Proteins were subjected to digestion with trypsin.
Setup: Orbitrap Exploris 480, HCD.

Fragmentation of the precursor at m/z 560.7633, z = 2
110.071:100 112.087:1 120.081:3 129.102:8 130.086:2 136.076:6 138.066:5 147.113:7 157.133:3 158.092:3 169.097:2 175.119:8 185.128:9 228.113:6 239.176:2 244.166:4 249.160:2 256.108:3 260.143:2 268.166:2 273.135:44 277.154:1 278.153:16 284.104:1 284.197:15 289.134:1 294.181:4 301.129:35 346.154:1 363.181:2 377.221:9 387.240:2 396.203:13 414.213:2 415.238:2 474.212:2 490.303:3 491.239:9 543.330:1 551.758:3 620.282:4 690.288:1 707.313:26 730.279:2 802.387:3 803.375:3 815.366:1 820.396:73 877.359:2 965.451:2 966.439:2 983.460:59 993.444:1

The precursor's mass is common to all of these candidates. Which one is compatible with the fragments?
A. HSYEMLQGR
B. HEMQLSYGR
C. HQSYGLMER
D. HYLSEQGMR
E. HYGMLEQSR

The answer is HYLSEQGMR, option D.

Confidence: confident, 99%
Marked peaks:
imm. H 110.071
y7 820.396
y8 983.460
a2 273.135
b2 301.129
y6 707.313
b3-H2O 396.203
y4 491.239
y1 175.119
imm. Y 136.076
y5 620.282
prec-H2O^2 551.758
y7-NH3 803.375
y1-NH3 158.092
y7-H2O 802.387
b3 414.213
int. YL-CO 249.160
y8-NH3 966.439
y4-NH3 474.212
y3 363.181
y8-H2O 965.451
y3-NH3 346.154
b7 815.366
imm. R-NH3 112.087
y2-NH3 289.134
int. YL 277.154
y6-NH3 690.288